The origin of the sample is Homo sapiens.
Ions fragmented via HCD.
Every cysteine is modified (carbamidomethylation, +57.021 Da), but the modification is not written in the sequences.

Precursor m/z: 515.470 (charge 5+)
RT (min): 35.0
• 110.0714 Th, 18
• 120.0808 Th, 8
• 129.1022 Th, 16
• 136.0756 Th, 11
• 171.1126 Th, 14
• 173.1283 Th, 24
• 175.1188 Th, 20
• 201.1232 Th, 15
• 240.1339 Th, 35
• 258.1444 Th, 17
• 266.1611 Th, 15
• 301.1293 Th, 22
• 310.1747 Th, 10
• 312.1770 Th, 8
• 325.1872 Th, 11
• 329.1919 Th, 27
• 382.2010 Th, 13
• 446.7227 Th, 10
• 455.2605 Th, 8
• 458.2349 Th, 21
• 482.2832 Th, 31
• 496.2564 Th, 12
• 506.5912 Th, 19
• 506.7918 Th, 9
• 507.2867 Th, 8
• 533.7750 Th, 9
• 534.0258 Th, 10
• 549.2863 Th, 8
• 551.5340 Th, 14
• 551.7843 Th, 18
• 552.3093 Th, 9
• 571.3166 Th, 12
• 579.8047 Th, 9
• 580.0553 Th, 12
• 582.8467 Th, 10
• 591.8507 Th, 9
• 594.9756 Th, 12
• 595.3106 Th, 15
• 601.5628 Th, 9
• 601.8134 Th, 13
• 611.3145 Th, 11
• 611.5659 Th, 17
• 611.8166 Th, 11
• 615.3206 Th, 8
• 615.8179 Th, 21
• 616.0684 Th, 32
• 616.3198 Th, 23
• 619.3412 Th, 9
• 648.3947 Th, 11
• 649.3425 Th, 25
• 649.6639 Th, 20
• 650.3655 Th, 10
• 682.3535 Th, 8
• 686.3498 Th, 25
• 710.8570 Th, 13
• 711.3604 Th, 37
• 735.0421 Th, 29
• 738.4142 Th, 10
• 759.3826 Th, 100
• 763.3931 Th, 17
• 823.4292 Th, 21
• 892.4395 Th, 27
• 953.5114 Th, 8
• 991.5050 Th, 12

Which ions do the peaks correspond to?
* 175.1188 = y1 +R
* 312.1770 = y2 +H
* 482.2832 = y4 +GI
* 619.3412 = y5 +H
* 310.1747 = y5^2
* 763.3931 = y7 +GS
* 382.2010 = y7^2
* 892.4395 = y8 +E
* 446.7227 = y8^2
* 991.5050 = y9 +V
* 496.2564 = y9^2
* 710.8570 = y13^2
* 759.3826 = y14^2 +P
* 506.5912 = y14^3
* 823.4292 = y15^2 +K
* 549.2863 = y15^3
* 594.9756 = y16^3 +H
* 682.3535 = y18^3 +VY
* 711.3604 = y19^3 +S
* 735.0421 = y20^3 +A
* 171.1126 = b2 +IG
* 258.1444 = b3 +S
* 240.1339 = b3-H2O
* 173.1283 = int(SL-CO)
* 201.1232 = int(SL)
* 266.1611 = int(HK)
* 301.1293 = int(YH)
* 110.0714 = imm H
* 120.0808 = imm F
* 136.0756 = imm Y
* 595.3106 = y16^3 13C

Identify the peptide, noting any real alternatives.
IGSLASVYHKPPNAFVEGSHGIHR
How sure: probable, 90%
Also possible: none

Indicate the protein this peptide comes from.
AP-2 complex subunit beta (AP2B1, P63010), residues 567 to 590.